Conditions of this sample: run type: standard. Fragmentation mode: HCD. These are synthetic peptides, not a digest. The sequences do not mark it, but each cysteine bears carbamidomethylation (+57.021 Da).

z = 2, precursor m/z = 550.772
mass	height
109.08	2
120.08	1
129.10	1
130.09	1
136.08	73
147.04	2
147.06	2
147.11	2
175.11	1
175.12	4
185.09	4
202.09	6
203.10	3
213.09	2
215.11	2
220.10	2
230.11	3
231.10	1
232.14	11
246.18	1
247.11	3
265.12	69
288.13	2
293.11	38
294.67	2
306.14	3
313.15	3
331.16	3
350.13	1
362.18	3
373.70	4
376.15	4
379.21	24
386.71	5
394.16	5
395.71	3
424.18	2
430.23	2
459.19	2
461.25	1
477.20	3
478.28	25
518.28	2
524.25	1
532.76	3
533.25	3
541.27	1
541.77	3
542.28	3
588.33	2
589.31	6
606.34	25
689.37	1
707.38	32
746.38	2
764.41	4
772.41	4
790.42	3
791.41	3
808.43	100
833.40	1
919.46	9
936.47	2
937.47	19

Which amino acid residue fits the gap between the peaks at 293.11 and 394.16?
Gap 101.05: threonine (T), residue mass 101.05.

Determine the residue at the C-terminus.
Arginine, written R.

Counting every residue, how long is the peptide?
The peptide has 9 residues.

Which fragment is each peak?
175.12 y1 +R, 232.14 y2 +G, 379.21 y3 +F, 478.28 y4 +V, 606.34 y5 +Q, 707.38 y6 +T, 808.43 y7 +T, 937.47 y8 +E, 293.11 b2 +YE, 394.16 b3 +T, 215.11 y2-NH3, 362.18 y3-NH3, 461.25 y4-NH3, 589.31 y5-NH3, 689.37 y6-H2O, 790.42 y7-H2O, 791.41 y7-NH3, 395.71 y7-H2O 2+, 919.46 y8-H2O, 376.15 b3-H2O, 477.20 b4-H2O, 265.12 a2, 541.77 parent-H2O 2+, 175.11 TT-CO internal, 185.09 TT-H2O internal, 203.10 TT internal, 213.09 ET-H2O internal, 230.11 TQ internal, 231.10 ET internal, 313.15 TTQ-H2O internal, 331.16 TTQ internal, 430.23 TTQV internal, 120.08 imm(F), 136.08 imm(Y)

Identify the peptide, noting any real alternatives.
YETTQVFGR - secure, 99%